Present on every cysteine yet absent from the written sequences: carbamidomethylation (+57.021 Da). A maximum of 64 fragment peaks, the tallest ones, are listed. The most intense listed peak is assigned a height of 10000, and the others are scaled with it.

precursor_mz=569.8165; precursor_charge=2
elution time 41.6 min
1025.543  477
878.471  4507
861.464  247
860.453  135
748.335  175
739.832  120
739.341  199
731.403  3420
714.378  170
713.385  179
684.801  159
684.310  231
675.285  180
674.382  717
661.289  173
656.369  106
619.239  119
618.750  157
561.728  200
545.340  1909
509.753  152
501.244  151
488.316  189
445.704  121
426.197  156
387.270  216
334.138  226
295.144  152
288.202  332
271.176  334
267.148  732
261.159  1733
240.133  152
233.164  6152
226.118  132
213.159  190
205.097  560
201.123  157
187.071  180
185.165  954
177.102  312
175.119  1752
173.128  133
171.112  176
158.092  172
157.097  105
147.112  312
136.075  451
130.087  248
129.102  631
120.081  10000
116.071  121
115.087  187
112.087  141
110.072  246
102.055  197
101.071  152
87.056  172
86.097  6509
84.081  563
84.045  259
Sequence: LFFGEGTVLR
Reliability: almost certain, 99%
Modified residues: none; Share of listed intensity explained: 87%; Protein's organism: Homo sapiens; Neutral mass: 1137.618 Da
Peak annotations: immonium F = 120.081; immonium L/I = 86.097; a2 = 233.164; y8 = 878.471; y7 = 731.403; y5 = 545.340; y1 = 175.119; b2 = 261.159; VL-CO internal = 185.165; FF-CO internal = 267.148; y6 = 674.382; FG internal = 205.097; y9 = 1025.543; y2-NH3 = 271.176; y2 = 288.202; FG-CO internal = 177.102; immonium E-H2O = 84.045; FGE internal = 334.138; y3 = 387.270; immonium E = 102.055; VL internal = 213.159; y4 = 488.316; GE internal = 187.071; y1-NH3 = 158.092; y7-NH3 = 714.378; TV internal = 201.123; FF internal = 295.144; immonium R-NH3 = 112.087; y8-H2O = 860.453; TV-CO internal = 173.128; y6-H2O = 656.369

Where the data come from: In terms of species, the sample is from Homo sapiens. Recorded for this sample: material: lung tissue; clinical group: lung squamous cell carcinoma tumor; method: label-free LC-MS/MS, Q Exactive, basic reversed-phase fractionation; fraction: bRPLC fraction 12. Fragmented by HCD.